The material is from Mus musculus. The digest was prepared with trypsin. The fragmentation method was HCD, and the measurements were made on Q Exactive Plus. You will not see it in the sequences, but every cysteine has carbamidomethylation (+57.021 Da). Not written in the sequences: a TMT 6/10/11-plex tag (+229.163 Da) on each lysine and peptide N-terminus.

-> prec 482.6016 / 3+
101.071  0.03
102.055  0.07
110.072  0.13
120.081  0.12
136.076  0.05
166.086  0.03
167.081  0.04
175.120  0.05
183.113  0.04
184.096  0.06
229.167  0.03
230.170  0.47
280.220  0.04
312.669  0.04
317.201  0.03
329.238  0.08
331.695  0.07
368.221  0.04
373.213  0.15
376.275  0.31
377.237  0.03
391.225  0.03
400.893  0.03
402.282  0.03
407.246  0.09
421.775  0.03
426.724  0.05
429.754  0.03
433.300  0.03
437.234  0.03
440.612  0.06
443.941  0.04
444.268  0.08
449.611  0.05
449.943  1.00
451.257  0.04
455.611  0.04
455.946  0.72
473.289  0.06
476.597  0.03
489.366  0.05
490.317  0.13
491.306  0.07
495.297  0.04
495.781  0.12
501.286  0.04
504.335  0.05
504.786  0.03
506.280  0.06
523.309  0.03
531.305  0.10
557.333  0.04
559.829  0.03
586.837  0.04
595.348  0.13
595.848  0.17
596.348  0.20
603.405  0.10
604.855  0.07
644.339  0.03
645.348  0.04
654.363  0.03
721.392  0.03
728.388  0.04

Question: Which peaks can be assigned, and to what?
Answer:
- y_1, 376.275
- y_2, 490.317
- y_3, 603.405
- b_1, 377.237
- b_2, 506.280
- b_3^2+, 331.695
- y_2-17, 473.289
- y_5-98^2+, 421.775
- b_3-17, 645.348
- b_4-98^2+, 373.213
- b_5-98^2+, 429.754
- precursor-98^3+, 449.943
- precursor-18^3+, 476.597
- imm(E), 102.055
- imm(F), 120.081
- tag ion, 230.170

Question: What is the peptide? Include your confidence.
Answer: FERT[+79.9663]LNK [near certain, 99%]

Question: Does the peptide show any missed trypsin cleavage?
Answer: Cleavage did not occur after R3; the total is 1.

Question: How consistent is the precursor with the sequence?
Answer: The calculated m/z comes out at 482.6021, for an error of -1.1 ppm.

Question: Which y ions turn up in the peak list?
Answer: y1, y2 and y3.